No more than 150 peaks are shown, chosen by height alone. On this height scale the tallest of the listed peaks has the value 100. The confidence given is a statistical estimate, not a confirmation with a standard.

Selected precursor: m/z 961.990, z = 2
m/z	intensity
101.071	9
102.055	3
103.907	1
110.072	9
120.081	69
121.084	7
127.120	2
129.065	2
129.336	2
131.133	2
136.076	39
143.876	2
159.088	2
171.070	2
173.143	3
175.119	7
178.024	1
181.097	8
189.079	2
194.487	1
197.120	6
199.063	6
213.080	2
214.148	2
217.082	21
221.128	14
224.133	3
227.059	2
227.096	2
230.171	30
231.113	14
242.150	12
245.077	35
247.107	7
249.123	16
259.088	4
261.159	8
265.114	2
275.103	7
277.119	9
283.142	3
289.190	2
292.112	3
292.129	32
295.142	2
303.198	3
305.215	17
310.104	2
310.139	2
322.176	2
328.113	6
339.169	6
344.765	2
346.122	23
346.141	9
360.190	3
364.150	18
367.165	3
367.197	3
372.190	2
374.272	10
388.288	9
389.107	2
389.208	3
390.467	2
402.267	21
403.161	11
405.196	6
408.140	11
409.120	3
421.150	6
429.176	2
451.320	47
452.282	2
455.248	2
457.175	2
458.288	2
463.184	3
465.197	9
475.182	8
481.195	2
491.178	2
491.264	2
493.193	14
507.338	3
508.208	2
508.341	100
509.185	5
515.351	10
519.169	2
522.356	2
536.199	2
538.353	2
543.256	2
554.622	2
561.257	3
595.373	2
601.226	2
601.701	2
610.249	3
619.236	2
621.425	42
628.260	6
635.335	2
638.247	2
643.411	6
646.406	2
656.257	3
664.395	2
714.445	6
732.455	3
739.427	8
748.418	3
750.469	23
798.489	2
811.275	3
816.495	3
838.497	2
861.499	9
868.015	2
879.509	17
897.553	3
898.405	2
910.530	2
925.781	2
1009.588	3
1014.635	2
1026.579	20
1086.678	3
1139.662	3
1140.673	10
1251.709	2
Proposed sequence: FTDEYQLFEELGK(tmtpro) (high, 99%)
Modified residues: a TMTpro tag on K13; Bonds covered: 11 of 12; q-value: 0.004; From protein: Calcium/calmodulin-dependent protein kinase type II subunit delta (CAMK2D, Q13557); Precursor neutral mass: 1921.965 Da; Residues whose order the peaks leave open: F1-T2
Fragment assignments:
y1	451.320
y2	508.341
y3	621.425
y4	750.469
y5	879.509
y6	1026.579
y7	1139.662
b2	249.123
b3	364.150
b4	493.193
b5	656.257
y4-H2O	732.455
y5-H2O	861.499
b2-H2O	231.113
b3-H2O	346.141
b4-H2O	475.182
b5-H2O	638.247
a2	221.128
a4	465.197
a5	628.260
internal TD	217.082
internal QL	242.150
internal DE	245.077
internal LF	261.159
internal FE	277.119
internal YQ	292.129
internal TDE-H2O	328.113
internal TDE	346.122
internal DEY	408.140
internal TDEY	509.185
internal DEYQ	536.199
imm Q	101.071
imm E	102.055
imm F	120.081
imm Y	136.076
whole tag	305.215
reporter	127.120
reporter	131.133
imm F isotope	121.084

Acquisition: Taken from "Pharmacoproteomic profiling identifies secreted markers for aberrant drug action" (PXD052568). The biological source of the sample is Homo sapiens. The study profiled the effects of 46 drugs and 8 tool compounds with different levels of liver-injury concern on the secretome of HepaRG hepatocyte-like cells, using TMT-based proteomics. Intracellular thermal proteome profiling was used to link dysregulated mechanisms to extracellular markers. Conditions of this sample: strain: HepaRG. Proteolysis was carried out with trypsin.